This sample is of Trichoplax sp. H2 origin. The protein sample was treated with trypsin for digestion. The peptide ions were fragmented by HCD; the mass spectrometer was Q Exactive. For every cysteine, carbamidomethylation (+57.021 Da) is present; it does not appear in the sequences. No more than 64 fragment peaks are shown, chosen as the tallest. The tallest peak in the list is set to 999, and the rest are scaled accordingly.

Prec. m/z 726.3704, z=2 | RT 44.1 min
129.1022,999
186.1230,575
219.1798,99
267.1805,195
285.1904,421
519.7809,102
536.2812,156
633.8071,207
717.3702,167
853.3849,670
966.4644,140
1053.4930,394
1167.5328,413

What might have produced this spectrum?
1. GKVNSIAMDTCKK (confidence 99%)

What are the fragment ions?
129.1022 = y1-H2O; 853.3849 = y7; 186.1230 = b2; 285.1904 = b3; 1167.5328 = y10; 1053.4930 = y9; 633.8071 = y11++; 267.1805 = b3-H2O; 717.3702 = precursor-H2O++; 536.2812 = y4; 966.4644 = y8

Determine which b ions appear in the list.
b2 and b3.

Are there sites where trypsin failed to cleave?
2 missed: after K2 and K12.